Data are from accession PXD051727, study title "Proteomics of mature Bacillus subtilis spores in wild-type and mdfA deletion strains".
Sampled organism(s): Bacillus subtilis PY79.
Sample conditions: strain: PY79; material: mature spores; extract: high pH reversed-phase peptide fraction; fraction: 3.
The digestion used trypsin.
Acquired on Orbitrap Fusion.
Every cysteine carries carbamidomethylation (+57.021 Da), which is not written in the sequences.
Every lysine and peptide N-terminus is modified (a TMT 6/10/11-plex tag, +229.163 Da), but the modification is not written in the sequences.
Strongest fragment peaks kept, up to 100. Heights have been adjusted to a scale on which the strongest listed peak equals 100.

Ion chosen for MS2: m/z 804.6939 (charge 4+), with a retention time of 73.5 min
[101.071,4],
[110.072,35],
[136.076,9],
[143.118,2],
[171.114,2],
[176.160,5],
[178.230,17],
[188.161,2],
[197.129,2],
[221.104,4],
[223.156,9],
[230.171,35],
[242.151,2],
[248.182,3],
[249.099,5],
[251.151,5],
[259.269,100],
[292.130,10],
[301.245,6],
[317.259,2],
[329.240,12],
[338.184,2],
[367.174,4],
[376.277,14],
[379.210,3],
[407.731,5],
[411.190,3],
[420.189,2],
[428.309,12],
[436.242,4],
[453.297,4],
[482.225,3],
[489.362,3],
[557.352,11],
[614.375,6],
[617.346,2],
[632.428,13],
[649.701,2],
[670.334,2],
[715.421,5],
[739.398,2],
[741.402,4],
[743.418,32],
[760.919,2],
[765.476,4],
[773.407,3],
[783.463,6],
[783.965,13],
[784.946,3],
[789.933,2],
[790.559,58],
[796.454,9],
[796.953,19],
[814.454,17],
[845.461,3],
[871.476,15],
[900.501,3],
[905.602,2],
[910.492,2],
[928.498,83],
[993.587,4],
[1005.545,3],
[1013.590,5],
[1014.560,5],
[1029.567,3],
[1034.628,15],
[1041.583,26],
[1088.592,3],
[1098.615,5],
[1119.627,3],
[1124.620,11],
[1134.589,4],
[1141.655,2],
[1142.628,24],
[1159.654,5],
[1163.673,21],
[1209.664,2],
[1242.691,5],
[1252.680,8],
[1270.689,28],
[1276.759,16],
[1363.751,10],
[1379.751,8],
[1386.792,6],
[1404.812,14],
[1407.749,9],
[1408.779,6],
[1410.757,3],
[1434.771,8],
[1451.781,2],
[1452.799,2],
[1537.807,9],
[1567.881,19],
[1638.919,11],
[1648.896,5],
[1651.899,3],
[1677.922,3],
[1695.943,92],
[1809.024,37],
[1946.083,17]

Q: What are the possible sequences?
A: VVEGEAGGITQHIGAYQIEEN[+0.9840]GKK
Certainty: 0.99

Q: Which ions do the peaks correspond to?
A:
| m/z | ion |
|---|---|
| 376.277 | y_1 |
| 790.559 | y_3 |
| 453.297 | y_4^2 |
| 1034.628 | y_5 |
| 1163.673 | y_6 |
| 1276.759 | y_7 |
| 1404.812 | y_8 |
| 1567.881 | y_9 |
| 1638.919 | y_10 |
| 1695.943 | y_11 |
| 1809.024 | y_12 |
| 1946.083 | y_13 |
| 329.240 | b_1 |
| 428.309 | b_2 |
| 557.352 | b_3 |
| 614.375 | b_4 |
| 743.418 | b_5 |
| 814.454 | b_6 |
| 871.476 | b_7 |
| 928.498 | b_8 |
| 1041.583 | b_9 |
| 1142.628 | b_10 |
| 1270.689 | b_11 |
| 1407.749 | b_12 |
| 760.919 | b_13^2 |
| 1648.896 | b_15 |
| 1677.922 | y_11-H2O |
| 910.492 | b_8-H2O |
| 1124.620 | b_10-H2O |
| 1252.680 | b_11-H2O |
| 301.245 | a_1 |
| 715.421 | a_5 |
| 900.501 | a_8 |
| 1013.590 | a_9 |
| 1242.691 | a_11 |
| 1379.751 | a_12 |
| 143.118 | GI-CO internal |
| 171.114 | GI internal |
| 223.156 | HI-CO internal |
| 242.151 | QI internal |
| 251.151 | HI internal |
| 292.130 | YQ internal |
| 367.174 | TQH internal |
| 379.210 | QHI internal |
| 420.189 | GAYQ internal |
| 101.071 | immonium Q |
| 110.072 | immonium H |
| 136.076 | immonium Y |
| 230.171 | cleaved tag |

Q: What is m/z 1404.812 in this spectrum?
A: m/z 1404.812, ion y_8, the last 8 residues (QIEENGKK), charge 1+.

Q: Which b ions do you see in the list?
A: b1, b2, b3, b4, b5, b6, b7, b8, b9, b10, b11, b12, b13 and b15.

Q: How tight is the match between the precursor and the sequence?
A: m/z calculated: 804.6933. Resulting error: +0.7 ppm.